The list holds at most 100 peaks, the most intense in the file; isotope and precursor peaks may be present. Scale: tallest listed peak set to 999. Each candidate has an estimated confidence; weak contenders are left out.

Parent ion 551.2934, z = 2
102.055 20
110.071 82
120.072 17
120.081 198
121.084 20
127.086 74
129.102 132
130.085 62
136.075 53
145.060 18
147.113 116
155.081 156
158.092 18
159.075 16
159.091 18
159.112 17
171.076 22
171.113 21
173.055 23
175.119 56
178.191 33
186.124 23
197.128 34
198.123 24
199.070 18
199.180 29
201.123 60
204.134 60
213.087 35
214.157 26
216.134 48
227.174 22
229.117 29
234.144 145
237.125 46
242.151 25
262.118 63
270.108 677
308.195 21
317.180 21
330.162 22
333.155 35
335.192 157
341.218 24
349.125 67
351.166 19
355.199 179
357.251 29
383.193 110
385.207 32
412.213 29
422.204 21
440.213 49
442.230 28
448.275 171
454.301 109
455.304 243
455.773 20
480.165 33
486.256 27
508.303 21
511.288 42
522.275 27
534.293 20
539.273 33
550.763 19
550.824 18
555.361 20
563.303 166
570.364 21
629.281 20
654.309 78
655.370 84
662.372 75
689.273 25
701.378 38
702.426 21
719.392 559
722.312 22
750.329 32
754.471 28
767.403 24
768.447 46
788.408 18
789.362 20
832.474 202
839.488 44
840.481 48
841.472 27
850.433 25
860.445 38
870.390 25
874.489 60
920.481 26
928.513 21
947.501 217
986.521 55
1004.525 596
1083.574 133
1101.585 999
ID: PGDLGVDLTSK (0.90)
Formula: C47H80N12O18; Calculated mass: 1100.5714 Da; Mass error: +0.8 ppm
Matched peaks:
  270.108 b3
  1004.525 y10
  719.392 y7
  947.501 y9
  832.474 y8
  355.199 a4
  448.275 y4
  563.303 y5
  335.192 y3
  155.081 b2
  234.144 y2
  129.102 y1-H2O
  147.113 y1
  383.193 b4
  654.309 b7
  662.372 y6
  127.086 a2
  130.085 y1-NH3
  201.123 int. DL-CO
  986.521 y10-H2O
  440.213 b5
  216.134 y2-H2O
  701.378 y7-H2O
  385.207 int. DLGV
  229.117 int. DL
  850.433 b9-H2O
  173.055 int. GD
  317.180 y3-H2O
  171.113 int. LG
  422.204 b5-H2O
  145.060 int. GD-CO

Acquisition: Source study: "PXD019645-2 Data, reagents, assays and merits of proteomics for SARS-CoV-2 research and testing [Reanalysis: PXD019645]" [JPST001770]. Digestion: trypsin. Measured on Orbitrap Fusion Lumos.